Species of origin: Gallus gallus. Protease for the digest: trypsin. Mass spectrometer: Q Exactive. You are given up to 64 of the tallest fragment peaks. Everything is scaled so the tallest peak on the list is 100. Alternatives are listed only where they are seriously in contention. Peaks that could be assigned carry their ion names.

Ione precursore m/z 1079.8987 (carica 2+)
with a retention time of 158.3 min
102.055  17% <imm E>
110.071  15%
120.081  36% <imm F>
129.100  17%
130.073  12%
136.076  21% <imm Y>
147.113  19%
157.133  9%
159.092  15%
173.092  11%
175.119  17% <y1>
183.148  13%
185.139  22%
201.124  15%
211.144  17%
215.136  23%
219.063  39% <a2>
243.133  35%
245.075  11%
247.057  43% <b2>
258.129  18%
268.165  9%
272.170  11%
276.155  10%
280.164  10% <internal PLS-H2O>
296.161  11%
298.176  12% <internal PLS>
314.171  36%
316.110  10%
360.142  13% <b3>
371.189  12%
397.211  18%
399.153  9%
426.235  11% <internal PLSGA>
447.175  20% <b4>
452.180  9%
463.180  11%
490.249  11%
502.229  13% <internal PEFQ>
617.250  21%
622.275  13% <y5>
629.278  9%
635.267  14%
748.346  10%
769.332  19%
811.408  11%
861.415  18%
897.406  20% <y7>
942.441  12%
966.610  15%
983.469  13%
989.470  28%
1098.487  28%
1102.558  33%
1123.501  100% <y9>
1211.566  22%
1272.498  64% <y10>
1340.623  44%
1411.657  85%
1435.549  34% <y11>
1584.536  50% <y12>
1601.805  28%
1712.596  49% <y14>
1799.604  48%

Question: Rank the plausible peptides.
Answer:
#1 C(+45.99)PLSGAC(+45.99)YC(+45.99)PEFQGQIC(+45.99)R (prob. 99%)
Probable co-eluting peptide: TAFDEAIAELDTLNEESYK (2+), giving y1 147.113, b2 173.092, y3 397.211, b6 635.267, b7 748.346, y6 769.332, y8 983.469, y9 1098.487, y11 1340.623, y12 1411.657